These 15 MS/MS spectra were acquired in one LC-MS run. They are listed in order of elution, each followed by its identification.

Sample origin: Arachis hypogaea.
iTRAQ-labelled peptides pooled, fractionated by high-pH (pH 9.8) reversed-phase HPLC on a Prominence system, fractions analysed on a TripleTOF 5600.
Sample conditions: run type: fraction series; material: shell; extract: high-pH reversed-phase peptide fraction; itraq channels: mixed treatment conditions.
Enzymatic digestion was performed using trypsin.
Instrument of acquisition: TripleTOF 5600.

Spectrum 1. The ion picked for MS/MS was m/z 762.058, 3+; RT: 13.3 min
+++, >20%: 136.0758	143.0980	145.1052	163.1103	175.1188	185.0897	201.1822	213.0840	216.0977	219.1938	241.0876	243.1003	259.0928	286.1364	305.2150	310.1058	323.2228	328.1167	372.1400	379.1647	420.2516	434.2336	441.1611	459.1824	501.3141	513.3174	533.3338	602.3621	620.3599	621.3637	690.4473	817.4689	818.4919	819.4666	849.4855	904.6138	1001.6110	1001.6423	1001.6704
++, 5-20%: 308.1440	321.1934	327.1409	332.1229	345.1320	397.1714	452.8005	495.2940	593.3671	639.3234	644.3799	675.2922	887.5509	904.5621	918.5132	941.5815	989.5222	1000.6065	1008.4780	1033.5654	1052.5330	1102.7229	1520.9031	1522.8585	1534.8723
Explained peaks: 175.1188 = y1+ +R | 452.8005 = y5++ | 1001.6423 = y6+ +P | 501.3141 = y6++ | 602.3621 = y8++ +TT | 1534.8723 = y11+ +ETT | 849.4855 = y12++ +Y | 243.1003 = b2+ +[+42.0106]-AE | 372.1400 = b3+ +E | 887.5509 = y5-NH3+ | 593.3671 = y8-H2O++ | 644.3799 = y9-NH3++ | 441.1611 = b4-H2O+ | 136.0758 = imm(Y) | 305.2150 = intact tag
Potential peptides:
#1 [+42.0106]-AEESQYETTTTPPSLK[+304.2054]R	0.99
Formula: C91[13C]7H158N25[15N]O36 | Calculated mass: 2283.1537 Da | Bonds covered: 8 of 16

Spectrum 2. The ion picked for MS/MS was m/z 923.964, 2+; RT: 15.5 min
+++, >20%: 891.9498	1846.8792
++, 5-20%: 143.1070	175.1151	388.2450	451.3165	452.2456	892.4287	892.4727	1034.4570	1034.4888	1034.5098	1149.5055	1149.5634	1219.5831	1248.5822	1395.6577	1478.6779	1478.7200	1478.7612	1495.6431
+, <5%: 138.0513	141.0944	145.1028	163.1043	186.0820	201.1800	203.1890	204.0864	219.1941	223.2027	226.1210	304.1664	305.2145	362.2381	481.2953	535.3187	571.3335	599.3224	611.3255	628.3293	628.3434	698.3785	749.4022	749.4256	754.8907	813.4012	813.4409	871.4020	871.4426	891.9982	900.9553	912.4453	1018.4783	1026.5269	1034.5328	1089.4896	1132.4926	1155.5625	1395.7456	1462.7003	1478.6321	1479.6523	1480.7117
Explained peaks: 304.1664 = y2+ +ER | 628.3434 = y5+ +PQV | 871.4426 = y7+ +NE | 1034.4888 = y8+ +Y | 1149.5055 = y9+ +D | 1248.5822 = y10+ +V | 1395.6577 = y11+ +F | 452.2456 = b1+ +[+304.2054]-M[+15.9949] | 599.3224 = b2+ +F | 698.3785 = b3+ +V | 813.4012 = b4+ +D | 1219.5831 = b7+ +YNE | 611.3255 = y5-NH3+ | 1132.4926 = y9-NH3+ | 535.3187 = b2-CH4SO+ | 1026.5269 = b6-CH4SO+ | 1155.5625 = b7-CH4SO+ | 891.9498 = prec-CH4SO++ | 305.2145 = intact tag
Potential peptides:
#1 [+304.2054]-M[+15.9949]FVDYNEPQVER	0.99
Formula: C74[13C]7H123N20[15N]O26S | Calculated mass: 1845.8874 Da | Bonds covered: 7 of 11

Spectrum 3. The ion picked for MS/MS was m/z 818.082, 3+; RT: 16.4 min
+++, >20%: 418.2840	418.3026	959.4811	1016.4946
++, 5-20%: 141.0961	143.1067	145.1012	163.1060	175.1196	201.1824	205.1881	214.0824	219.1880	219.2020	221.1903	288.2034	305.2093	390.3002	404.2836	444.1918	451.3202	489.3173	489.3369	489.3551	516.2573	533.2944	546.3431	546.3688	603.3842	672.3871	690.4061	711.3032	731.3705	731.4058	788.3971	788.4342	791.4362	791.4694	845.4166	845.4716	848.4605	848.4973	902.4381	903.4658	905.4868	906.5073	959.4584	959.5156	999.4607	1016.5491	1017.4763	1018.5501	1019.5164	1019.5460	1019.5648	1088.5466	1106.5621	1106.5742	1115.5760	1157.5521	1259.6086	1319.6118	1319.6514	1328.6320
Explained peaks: 175.1196 = y1+ +R | 288.2034 = y2+ +L | 533.2944 = y4+ +NM | 788.3971 = y7+ +GPT | 845.4166 = y8+ +G | 902.4381 = y9+ +G | 959.4811 = y10+ +G | 1016.4946 = y11+ +G | 1115.5760 = y12+ +V | 1259.6086 = y14+ +GS | 418.3026 = b1+ +[+304.2054]-L | 489.3369 = b2+ +A | 603.3842 = b4+ +GG | 690.4061 = b5+ +S | 791.4694 = b6+ +T | 905.4868 = b8+ +GG | 1019.5460 = b9+ +N | 1106.5742 = b10+ +S | 516.2573 = y4-NH3+ | 999.4607 = y11-NH3+ | 1328.6320 = y15-H2O+ | 672.3871 = b5-H2O+ | 1088.5466 = b10-H2O+ | 1319.6514 = b13-H2O+ | 390.3002 = a1+ | 444.1918 = int. PTNM
Potential peptides:
#1 [+304.2054]-LAGGSTGGNSSGSVGGGGGPTNMLR	0.99
Formula: C91[13C]7H166N33[15N]O37S | Calculated mass: 2451.2079 Da | Bonds covered: 18 of 24

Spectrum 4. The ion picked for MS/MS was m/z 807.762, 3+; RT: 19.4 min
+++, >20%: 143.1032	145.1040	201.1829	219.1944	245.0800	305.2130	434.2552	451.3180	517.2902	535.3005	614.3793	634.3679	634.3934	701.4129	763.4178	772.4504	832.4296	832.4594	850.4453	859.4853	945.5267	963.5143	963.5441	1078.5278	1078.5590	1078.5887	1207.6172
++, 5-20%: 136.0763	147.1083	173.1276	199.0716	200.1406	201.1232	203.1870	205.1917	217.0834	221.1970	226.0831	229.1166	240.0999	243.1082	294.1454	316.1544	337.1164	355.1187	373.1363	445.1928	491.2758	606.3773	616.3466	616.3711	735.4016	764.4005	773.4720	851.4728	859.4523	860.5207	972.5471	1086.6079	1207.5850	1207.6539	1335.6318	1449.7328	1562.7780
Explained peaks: 451.3180 = y1+ +K[+304.2054] | 614.3793 = y2+ +Y | 701.4129 = y3+ +S | 772.4504 = y4+ +A | 859.4853 = y5+ +S | 1086.6079 = y7+ +NL | 434.2552 = b1+ +[+304.2054]-E | 535.3005 = b2+ +T | 634.3679 = b3+ +V | 763.4178 = b4+ +E | 850.4453 = b5+ +S | 963.5441 = b6+ +I | 1078.5590 = b7+ +D | 1207.5850 = b8+ +E | 1335.6318 = b9+ +Q | 1562.7780 = b11+ +NL | 517.2902 = b2-H2O+ | 616.3711 = b3-H2O+ | 832.4296 = b5-H2O+ | 945.5267 = b6-H2O+ | 606.3773 = a3+ | 173.1276 = int. TV-CO | 199.0716 = int. ES-H2O | 201.1232 = int. TV | 217.0834 = int. ES | 229.1166 = int. VE | 243.1082 = int. QN | 373.1363 = int. DEQ | 445.1928 = int. ESID | 136.0763 = imm(Y) | 305.2130 = intact tag
Potential peptides:
#1 [+304.2054]-ETVESIDEQNLSASYK[+304.2054]	0.99
Formula: C90[13C]14H169N25[15N]2O38 | Calculated mass: 2420.2532 Da | Bonds covered: 14 of 15

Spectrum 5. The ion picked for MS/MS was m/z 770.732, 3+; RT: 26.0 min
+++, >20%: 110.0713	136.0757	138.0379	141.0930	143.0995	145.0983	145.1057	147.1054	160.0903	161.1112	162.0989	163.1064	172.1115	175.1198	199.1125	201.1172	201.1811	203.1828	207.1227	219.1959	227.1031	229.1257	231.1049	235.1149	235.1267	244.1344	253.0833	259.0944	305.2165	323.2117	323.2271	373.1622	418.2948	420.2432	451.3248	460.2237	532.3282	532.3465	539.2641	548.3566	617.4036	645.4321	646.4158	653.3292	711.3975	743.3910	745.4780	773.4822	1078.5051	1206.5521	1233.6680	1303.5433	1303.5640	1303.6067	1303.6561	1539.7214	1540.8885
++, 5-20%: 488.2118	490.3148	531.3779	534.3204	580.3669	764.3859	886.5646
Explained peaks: 175.1198 = y1+ +R | 653.3292 = y5+ | 539.2641 = y9++ | 1206.5521 = y10+ +E | 1303.6067 = y11+ +P | 418.2948 = b1+ +[+304.2054]-L | 532.3465 = b2+ +N | 645.4321 = b3+ +L | 773.4822 = b4+ +Q | 1233.6680 = b8+ | 110.0713 = imm(H) | 136.0757 = imm(Y) | 305.2165 = intact tag
Potential peptides:
#1 [+304.2054]-LNLQPHPEGGFYTETFR	0.99
Formula: C99[13C]7H156N27[15N]O30 | Calculated mass: 2309.1747 Da | Bonds covered: 9 of 16

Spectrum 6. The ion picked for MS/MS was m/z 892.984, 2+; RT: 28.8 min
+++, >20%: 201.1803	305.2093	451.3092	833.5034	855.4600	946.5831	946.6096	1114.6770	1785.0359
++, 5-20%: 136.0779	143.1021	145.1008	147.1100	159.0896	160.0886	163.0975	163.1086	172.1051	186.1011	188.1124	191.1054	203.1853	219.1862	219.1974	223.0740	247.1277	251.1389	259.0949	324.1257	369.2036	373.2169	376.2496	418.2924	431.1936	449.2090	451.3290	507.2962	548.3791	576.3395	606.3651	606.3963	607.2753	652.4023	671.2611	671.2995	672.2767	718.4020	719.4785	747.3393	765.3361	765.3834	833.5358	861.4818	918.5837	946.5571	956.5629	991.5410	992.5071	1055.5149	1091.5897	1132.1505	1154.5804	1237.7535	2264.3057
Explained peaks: 223.0740 = y2+ +M[+15.9949]G | 324.1257 = y3+ +T | 671.2611 = y6+ +PSY | 606.3651 = b3+ +[+304.2054]-TTV | 833.5034 = b5+ +IN | 946.5831 = b6+ +L | 1114.6770 = b8+ +PA | 918.5837 = a6+ | 136.0779 = imm(Y) | 305.2093 = intact tag
Potential peptides:
#1 [+304.2054]-TTVINLPAPSYTM[+15.9949]G	0.90
Formula: C72[13C]7H129N18[15N]O25S | Calculated mass: 1783.9333 Da | Bonds covered: 6 of 13

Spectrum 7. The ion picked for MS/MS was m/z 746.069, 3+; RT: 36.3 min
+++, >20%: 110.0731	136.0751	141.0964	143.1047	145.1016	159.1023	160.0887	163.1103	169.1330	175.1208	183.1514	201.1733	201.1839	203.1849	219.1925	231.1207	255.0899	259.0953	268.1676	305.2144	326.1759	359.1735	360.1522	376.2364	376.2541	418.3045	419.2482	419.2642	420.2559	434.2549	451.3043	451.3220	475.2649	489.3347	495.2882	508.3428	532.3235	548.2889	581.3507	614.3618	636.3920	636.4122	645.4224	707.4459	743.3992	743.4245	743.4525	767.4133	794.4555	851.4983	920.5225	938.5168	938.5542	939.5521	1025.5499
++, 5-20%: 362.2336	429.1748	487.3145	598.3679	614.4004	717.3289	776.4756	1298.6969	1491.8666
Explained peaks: 451.3220 = y1+ +K[+304.2054] | 743.4245 = y3+ +EY | 939.5521 = y5+ +PV | 1298.6969 = y8+ +PFD | 376.2541 = b1+ +[+304.2054]-A | 489.3347 = b2+ +I | 636.4122 = b3+ +F | 707.4459 = b4+ +A | 794.4555 = b5+ +S | 851.4983 = b6+ +G | 938.5168 = b7+ +S | 776.4756 = b5-H2O+ | 920.5225 = b7-H2O+ | 326.1759 = int. PVE | 136.0751 = imm(Y) | 305.2144 = intact tag
Potential peptides:
#1 [+304.2054]-AIFASGSPFDPVEYK[+304.2054]	0.99
Formula: C91[13C]14H158N22[15N]2O29 | Calculated mass: 2235.2037 Da | Bonds covered: 10 of 14

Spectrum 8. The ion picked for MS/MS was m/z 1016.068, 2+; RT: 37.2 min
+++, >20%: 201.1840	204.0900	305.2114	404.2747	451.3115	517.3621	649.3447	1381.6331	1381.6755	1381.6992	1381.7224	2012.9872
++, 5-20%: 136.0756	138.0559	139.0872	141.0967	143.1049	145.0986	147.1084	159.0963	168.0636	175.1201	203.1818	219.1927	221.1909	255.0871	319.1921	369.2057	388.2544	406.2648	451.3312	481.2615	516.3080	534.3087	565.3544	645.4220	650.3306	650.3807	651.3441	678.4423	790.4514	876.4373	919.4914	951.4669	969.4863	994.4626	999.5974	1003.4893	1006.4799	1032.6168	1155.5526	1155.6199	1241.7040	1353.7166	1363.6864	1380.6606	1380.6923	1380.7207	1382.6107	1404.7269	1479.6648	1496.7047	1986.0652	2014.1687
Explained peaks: 451.3115 = y1+ +K[+304.2054] | 565.3544 = y2+ +N | 678.4423 = y3+ +L | 999.5974 = y6+ +SAY | 1241.7040 = y8+ +EL | 404.2747 = b1+ +[+304.2054]-V | 517.3621 = b2+ +L | 790.4514 = b5+ +GTD | 919.4914 = b6+ +E | 1353.7166 = b10+ | 136.0756 = imm(Y) | 305.2114 = intact tag
Potential peptides:
#1 [+304.2054]-VLGTDELSAYLNK[+304.2054]	0.99
Formula: C77[13C]14H151N21[15N]2O28 | Calculated mass: 2030.1509 Da | Bonds covered: 8 of 12

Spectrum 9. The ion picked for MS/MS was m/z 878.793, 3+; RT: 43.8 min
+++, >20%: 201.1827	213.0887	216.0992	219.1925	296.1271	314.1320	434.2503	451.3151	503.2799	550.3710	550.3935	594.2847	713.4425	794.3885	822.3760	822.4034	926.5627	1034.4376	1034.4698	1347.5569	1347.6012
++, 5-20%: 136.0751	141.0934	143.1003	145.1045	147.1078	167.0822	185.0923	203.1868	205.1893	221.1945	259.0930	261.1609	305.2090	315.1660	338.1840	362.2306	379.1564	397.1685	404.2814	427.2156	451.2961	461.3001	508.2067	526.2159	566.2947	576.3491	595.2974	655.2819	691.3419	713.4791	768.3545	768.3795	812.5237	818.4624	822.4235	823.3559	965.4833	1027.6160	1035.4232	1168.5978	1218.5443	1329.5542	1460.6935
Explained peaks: 451.3151 = y1+ +K[+304.2054] | 550.3935 = y2+ +V | 713.4425 = y3+ +Y | 812.5237 = y4+ +V | 926.5627 = y5+ +N | 1027.6160 = y6+ +T | 434.2503 = b1+ +[+304.2054]-E | 594.2847 = b2+ +C[+57.0215] | 691.3419 = b3+ +P | 822.3760 = b4+ +M | 1034.4698 = b6+ +PD | 1218.5443 = b8+ +PS | 1347.6012 = b9+ +E | 1460.6935 = b10+ +L | 1329.5542 = b9-H2O+ | 566.2947 = a2+ | 794.3885 = a4+ | 167.0822 = int. PS-H2O | 185.0923 = int. PS | 213.0887 = int. PD | 216.0992 = int. TN | 261.1609 = int. LF | 315.1660 = int. TNV | 526.2159 = int. PDPSE | 136.0751 = imm(Y)
Potential peptides:
#1 [+304.2054]-EC[+57.0215]PMPDPSELFTNVYVK[+304.2054]	0.99
Formula: C104[13C]14H184N26[15N]2O35S2 | Calculated mass: 2633.3331 Da | Bonds covered: 14 of 16

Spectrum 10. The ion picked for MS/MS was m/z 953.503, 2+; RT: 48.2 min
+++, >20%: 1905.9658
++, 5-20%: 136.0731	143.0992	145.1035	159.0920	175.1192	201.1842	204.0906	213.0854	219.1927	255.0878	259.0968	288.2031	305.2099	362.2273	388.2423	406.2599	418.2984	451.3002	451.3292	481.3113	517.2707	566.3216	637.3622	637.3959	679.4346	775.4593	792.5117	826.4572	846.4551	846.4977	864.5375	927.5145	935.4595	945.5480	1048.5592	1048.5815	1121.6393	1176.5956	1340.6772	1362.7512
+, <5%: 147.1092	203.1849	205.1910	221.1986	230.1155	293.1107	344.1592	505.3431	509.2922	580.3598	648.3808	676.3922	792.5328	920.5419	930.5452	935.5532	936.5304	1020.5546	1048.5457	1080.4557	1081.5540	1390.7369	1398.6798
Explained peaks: 175.1192 = y1+ +R | 517.2707 = y5+ | 362.2273 = b1+ +[+304.2054]-G | 566.3216 = b3+ +FG | 927.5145 = b6+ +FIT | 344.1592 = y3-NH3+ | 481.3113 = a2+ | 1905.9658 = prec+ | 305.2099 = intact tag
Potential peptides:
#1 [+304.2054]-GFGFITFAEDGVADR	0.90
Formula: C80[13C]7H128N21[15N]O26 | Calculated mass: 1904.9575 Da | Bonds covered: 5 of 14

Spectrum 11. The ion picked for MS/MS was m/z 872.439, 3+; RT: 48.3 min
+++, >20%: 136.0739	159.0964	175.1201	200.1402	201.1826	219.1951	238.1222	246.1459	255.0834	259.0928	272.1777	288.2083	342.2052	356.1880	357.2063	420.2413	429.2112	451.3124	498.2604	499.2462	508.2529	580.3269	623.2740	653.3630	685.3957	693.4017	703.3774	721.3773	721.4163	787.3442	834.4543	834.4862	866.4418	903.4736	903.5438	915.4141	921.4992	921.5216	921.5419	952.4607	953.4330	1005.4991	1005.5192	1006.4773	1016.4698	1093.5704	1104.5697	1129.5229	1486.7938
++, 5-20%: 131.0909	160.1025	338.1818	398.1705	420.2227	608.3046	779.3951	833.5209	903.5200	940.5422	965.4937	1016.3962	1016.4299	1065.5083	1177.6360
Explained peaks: 175.1201 = y1+ +R | 338.1818 = y2+ +Y | 1016.4299 = y8+ | 1129.5229 = y9+ +L | 420.2413 = b1+ +[+304.2054]-D | 721.4163 = b4+ +TSL | 834.4862 = b5+ +L | 921.5216 = b6+ +S | 1486.7938 = b11+ | 508.2529 = y4-CH4SO+ | 903.5200 = b6-H2O+ | 580.3269 = a3+ | 866.4418 = prec-H2O+++ | 136.0739 = imm(Y)
Potential peptides:
#1 [+304.2054]-DTSLLSPGTFYLTEVDSM[+15.9949]YR	0.90
Formula: C109[13C]7H179N26[15N]O39S | Calculated mass: 2614.2779 Da | Bonds covered: 8 of 19

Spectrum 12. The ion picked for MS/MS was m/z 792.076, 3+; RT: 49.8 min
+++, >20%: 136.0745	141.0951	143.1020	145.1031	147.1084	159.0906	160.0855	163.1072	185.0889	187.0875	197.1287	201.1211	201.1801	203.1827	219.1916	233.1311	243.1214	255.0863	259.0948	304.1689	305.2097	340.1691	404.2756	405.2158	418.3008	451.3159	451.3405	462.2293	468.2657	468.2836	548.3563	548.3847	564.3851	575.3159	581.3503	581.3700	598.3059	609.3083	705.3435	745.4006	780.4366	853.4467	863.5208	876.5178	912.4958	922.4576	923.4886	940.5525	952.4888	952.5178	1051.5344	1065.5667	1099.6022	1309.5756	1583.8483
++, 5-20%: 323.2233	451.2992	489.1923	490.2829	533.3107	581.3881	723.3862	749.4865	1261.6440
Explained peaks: 405.2158 = y3+ +TER | 462.2293 = y4+ +G | 575.3159 = y5+ +I | 922.4576 = y8+ +FAE | 1309.5756 = y11+ +EEE | 853.4467 = b5+ | 952.5178 = b6+ +V
Potential peptides:
#1 [+304.2054]-FQESGVIEEEFAEIGTER	0.90
Formula: C97[13C]7H160N25[15N]O37 | Calculated mass: 2373.1643 Da | Bonds covered: 7 of 17

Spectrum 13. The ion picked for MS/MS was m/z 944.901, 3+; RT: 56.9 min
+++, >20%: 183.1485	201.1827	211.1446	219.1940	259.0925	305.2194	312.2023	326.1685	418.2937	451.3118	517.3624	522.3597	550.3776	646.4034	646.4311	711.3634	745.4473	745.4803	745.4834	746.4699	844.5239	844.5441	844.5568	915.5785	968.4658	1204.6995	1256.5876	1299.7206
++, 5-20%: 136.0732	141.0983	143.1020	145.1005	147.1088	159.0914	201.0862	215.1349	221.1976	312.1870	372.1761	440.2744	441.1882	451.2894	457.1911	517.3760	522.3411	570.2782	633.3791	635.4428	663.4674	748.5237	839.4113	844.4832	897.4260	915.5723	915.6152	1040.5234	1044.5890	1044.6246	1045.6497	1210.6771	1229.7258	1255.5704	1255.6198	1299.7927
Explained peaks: 451.3118 = y1+ +K[+304.2054] | 522.3597 = y2+ +A | 635.4428 = y3+ +L | 748.5237 = y4+ +L | 1204.6995 = y8+ | 844.4832 = y13++ | 1044.5890 = y17++ | 418.2937 = b1+ +[+304.2054]-I | 517.3624 = b2+ +V | 646.4034 = b3+ +E | 745.4803 = b4+ +V | 844.5441 = b5+ +V | 915.5785 = b6+ +A | 1044.6246 = b7+ +E | 1299.7206 = b10-H2O+ | 372.1761 = int. EEL | 457.1911 = int. PTEE | 570.2782 = int. PTEEL
Potential peptides:
#1 [+304.2054]-IVEVVAETTAPLTPTEELLAK[+304.2054]	0.99
Formula: C114[13C]14H218N28[15N]2O40 | Calculated mass: 2831.6357 Da | Bonds covered: 13 of 20

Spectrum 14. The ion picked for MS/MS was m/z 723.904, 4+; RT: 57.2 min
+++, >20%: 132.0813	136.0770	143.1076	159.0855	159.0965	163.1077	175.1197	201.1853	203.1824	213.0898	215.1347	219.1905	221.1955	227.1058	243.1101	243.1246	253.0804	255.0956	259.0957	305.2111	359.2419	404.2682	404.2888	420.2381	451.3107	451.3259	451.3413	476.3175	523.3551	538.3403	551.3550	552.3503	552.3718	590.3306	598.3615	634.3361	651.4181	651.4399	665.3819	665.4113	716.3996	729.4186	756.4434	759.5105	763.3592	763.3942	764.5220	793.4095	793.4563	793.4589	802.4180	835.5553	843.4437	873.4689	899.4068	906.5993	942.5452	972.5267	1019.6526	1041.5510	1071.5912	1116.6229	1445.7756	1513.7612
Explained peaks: 451.3107 = y1+ +K[+304.2054] | 552.3718 = y2+ +T | 651.4399 = y3+ +V | 764.5220 = y4+ +L | 835.5553 = y5+ +A | 906.5993 = y6+ +A | 404.2888 = b1+ +[+304.2054]-V | 551.3550 = b2+ +F | 665.3819 = b3+ +N | 793.4563 = b4+ +Q | 1041.5510 = b6+ +FT | 523.3551 = a2+
Potential peptides:
#1 [+304.2054]-VFNQFTEQFSVNQLAALVTK[+304.2054]	0.99
Formula: C119[13C]14H210N32[15N]2O37 | Calculated mass: 2891.6007 Da | Bonds covered: 11 of 19

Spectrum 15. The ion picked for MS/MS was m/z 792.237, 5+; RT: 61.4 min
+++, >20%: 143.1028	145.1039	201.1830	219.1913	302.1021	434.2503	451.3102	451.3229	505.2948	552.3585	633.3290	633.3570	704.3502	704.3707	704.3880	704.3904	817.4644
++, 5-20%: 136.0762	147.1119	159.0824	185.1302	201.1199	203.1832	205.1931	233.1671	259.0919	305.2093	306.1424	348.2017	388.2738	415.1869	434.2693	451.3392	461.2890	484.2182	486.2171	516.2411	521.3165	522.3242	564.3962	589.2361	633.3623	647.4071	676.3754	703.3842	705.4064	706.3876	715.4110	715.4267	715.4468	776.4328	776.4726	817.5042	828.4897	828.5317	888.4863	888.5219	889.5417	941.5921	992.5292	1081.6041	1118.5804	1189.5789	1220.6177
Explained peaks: 451.3229 = y1+ +K[+304.2054] | 552.3585 = y2+ +T | 715.4267 = y3+ +Y | 941.5921 = y5+ +LL | 434.2503 = b1+ +[+304.2054]-E | 505.2948 = b2+ +A | 633.3570 = b3+ +Q | 704.3880 = b4+ +A | 817.4644 = b5+ +I | 888.5219 = b6+ +A | 1118.5804 = b8+ +DD | 1189.5789 = b9+ +A | 306.1424 = int. AFS | 136.0762 = imm(Y) | 305.2093 = intact tag
Potential peptides:
#1 [+304.2054]-EAQAIADDAFSLFISEEVDK[+304.2054]VELLYTK[+304.2054]	0.90
Formula: C159[13C]21H286N39[15N]3O56 | Calculated mass: 3956.1438 Da | Bonds covered: 12 of 26